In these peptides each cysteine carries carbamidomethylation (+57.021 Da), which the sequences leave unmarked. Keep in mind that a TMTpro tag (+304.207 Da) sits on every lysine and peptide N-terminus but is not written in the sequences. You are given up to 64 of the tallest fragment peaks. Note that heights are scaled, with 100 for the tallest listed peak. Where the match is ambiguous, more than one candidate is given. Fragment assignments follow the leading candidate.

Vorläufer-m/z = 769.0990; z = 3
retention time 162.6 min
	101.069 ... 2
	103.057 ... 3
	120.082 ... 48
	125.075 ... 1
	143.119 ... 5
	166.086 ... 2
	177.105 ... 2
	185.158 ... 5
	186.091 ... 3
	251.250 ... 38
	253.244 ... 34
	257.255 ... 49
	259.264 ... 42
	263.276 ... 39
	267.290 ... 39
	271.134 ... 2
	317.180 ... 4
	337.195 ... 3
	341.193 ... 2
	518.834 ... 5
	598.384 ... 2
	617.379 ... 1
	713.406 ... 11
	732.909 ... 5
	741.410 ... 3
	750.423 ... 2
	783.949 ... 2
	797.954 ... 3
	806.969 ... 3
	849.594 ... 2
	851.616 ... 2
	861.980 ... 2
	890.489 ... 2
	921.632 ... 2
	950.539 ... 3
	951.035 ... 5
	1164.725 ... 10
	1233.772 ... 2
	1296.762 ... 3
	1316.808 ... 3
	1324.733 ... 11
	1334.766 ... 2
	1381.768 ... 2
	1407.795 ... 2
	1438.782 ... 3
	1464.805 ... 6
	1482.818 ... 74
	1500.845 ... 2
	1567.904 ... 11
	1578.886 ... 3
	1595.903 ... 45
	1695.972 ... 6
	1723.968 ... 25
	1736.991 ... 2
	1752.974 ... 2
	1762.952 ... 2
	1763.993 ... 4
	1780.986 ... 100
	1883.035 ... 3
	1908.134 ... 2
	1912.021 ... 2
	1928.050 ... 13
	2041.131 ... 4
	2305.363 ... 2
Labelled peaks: y1 166.09, b3 921.63, b4++ 518.83, b5 1164.73, b7++ 713.41, b8 1482.82, b9 1595.90, b10 1723.97, b11 1780.99, b12 1928.05, b13 2041.13, b7-H2O 1407.80, b8-H2O 1464.81, b8-H2O++ 732.91, b9-NH3 1578.89, b11-H2O 1762.95, a9 1567.90, a10 1695.97, Imm-F 120.08
Best candidate: KLADQCTGLQGFLVF (high, 99%)
Modified residues: only the fixed ones; Chemical formula: C93[13C]14H171N21[15N]4O28S; Theoretical neutral mass: 2304.2797 Da; Cleavages seen: 11 of 14; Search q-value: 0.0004; Measured neutral mass: 2304.275 Da; Peptide ends: one end was not made by the enzyme

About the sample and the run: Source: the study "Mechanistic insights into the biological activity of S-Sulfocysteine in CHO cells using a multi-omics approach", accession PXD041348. The specimen is from Cricetulus griseus. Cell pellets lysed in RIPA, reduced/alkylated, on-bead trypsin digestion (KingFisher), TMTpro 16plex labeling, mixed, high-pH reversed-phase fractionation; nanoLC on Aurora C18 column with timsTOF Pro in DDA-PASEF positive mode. Recorded for this sample: run type: fraction series; strain: CHO-K1 GS; material: cells; extract: tryptic peptides, high pH reversed-phase fraction; fraction: fraction 4. Protein cleavage by trypsin. Data were collected on timsTOF Pro.